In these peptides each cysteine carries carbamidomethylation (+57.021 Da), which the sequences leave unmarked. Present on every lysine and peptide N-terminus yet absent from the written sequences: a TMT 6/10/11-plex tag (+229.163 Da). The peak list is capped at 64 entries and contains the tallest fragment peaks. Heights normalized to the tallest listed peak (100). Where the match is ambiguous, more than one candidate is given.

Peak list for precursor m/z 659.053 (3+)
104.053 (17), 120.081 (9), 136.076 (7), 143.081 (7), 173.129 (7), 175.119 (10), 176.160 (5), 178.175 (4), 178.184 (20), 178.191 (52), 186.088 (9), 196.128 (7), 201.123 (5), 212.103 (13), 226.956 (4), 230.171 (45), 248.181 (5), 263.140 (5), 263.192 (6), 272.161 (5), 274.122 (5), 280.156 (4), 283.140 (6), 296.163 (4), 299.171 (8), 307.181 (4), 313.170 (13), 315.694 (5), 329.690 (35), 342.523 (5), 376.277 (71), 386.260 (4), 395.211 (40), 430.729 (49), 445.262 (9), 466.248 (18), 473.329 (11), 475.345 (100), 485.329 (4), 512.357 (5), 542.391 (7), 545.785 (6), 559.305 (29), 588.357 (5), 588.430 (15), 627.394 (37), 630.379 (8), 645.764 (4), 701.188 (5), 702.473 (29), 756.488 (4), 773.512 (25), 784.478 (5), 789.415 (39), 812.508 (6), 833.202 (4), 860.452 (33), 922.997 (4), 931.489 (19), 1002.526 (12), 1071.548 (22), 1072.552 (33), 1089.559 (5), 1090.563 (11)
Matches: {"SQNVMAAASIANIVK": 0.99}
PTMs: only the fixed ones
Chemical formula: C80[13C]8H153N21[15N]2O25S
Calculated monoisotopic mass: 1974.1338 Da
Intensity explained: 52%
Cleavages seen: 12 of 14
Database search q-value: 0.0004
Protein: T-complex protein 1 subunit alpha (TCP1, P17987)
Protein's organism: Homo sapiens
Order not fixed by the main ion series: S1-Q2, V4-M5
Peaks accounted for: 376.277: y1+, 475.345: y2+, 588.430: y3+, 702.473: y4+, 773.512: y5+, 445.262: b2+, 559.305: b3+, 789.415: b5+, 860.452: b6+, 931.489: b7+, 1002.526: b8+, 1089.559: b9+, 756.488: y5-NH3+, 1071.548: b9-H2O+, 143.081: int(AA), 173.129: int(SI-CO), 186.088: int(AN), 201.123: int(SI), 272.161: int(ASI), 274.122: int(MAA), 299.171: int(IAN), 104.053: imm(M), 230.171: tag ion

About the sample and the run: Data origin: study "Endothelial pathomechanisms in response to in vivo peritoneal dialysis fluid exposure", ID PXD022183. The analysed material came from Homo sapiens. Micro-dissected arteriolar rings lysed in urea/thiourea/CHAPS buffer, FASP tryptic digestion, TMT 10-plex labelling, pooled, high-pH reverse-phase offline fractionation, low-pH nano-LC-MS/MS with data-dependent top-15 HCD on Orbitrap. enzyme=trypsin. Instrument: Q Exactive; fragmentation: HCD.